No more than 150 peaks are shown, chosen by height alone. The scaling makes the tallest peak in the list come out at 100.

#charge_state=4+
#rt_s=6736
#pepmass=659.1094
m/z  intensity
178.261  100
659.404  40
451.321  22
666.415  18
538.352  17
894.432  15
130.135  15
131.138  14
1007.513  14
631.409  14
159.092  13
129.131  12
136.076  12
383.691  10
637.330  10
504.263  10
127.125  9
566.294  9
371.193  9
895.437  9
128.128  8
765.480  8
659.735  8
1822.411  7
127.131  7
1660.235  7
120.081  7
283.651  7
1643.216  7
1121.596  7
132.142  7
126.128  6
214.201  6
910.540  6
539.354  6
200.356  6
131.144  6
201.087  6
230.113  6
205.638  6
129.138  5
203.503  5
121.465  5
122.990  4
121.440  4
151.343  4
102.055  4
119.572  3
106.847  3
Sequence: [TMTpro]-NM[Oxidation]AEQIIQEIYSQVQSK[TMTpro] (99%)
Chemical formula: C102[13C]14H191N25[15N]4O37S
Calculated monoisotopic mass: 2632.4027 Da
Precursor error: +2.2 ppm
Explained intensity: 45%
Protein match: Transketolase (Tkt, P40142)
Taxon: Mus musculus
Measured neutral mass: 2632.408 Da
Residues the ladder does not order: N1-M2, E4-Q5, I7-Q13
Fragment ions: 102.055 (E immonium) | 126.128 (tag reporter) | 127.125 (tag reporter) | 127.131 (tag reporter) | 128.128 (tag reporter) | 129.131 (tag reporter) | 129.138 (tag reporter) | 130.135 (tag reporter) | 131.138 (tag reporter) | 131.144 (tag reporter) | 132.142 (tag reporter) | 136.076 (Y immonium) | 371.193 (internal-EQI) | 451.321 (y1) | 538.352 (y2) | 539.354 (y2 isotope) | 566.294 (b2) | 637.330 (b3) | 666.415 (y3) | 765.480 (y4) | 894.432 (b5) | 895.437 (b5 isotope) | 1007.513 (b6)

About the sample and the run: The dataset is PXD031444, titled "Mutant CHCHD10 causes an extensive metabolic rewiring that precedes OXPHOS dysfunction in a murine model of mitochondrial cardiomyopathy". Species of origin: Mus musculus. Conditions of this sample: material: heart. Protease: trypsin. Acquired on Orbitrap Fusion Lumos with HCD.